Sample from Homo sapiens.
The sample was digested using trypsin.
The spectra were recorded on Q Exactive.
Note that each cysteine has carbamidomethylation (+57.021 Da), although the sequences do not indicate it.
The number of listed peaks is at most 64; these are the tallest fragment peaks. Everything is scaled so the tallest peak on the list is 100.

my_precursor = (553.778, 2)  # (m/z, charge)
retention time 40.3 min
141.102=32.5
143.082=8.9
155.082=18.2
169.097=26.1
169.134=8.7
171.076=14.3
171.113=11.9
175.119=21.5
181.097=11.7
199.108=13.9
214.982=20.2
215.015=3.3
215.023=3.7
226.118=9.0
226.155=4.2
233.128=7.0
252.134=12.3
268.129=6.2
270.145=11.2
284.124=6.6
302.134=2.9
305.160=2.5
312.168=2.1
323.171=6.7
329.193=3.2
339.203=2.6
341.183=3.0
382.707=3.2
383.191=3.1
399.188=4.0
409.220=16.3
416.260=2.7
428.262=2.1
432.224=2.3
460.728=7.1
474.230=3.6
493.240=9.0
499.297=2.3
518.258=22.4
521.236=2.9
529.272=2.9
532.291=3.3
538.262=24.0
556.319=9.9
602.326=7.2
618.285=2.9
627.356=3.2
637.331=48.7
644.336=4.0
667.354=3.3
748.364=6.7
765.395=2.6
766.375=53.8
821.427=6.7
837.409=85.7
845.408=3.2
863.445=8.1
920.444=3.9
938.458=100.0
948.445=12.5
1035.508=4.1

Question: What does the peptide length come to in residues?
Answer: Residues: 10.

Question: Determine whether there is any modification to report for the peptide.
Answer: Yes: deamidation on Q5.

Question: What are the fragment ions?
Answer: 175.119 y1+ +R | 409.220 y3+ +SF | 538.262 y4+ +E | 637.331 y5+ +V | 766.375 y6+ +Q[Deamidated] | 837.409 y7+ +A | 938.458 y8+ +T | 1035.508 y9+ +P | 518.258 y9++ | 169.097 b2+ +AP | 270.145 b3+ +T | 341.183 b4+ +A | 305.160 y2-NH3+ | 521.236 y4-NH3+ | 748.364 y6-H2O+ | 920.444 y8-H2O+ | 460.728 y8-H2O++ | 252.134 b3-H2O+ | 323.171 b4-H2O+ | 141.102 a2+ | 171.113 internal PT-CO | 181.097 internal PT-H2O | 199.108 internal PT | 284.124 internal TAQ[Deamidated]-H2O | 302.134 internal TAQ[Deamidated] | 399.188 internal PTAQ[Deamidated]

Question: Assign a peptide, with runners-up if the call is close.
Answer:
#1 APTAQ[Deamidated]VESFR | confident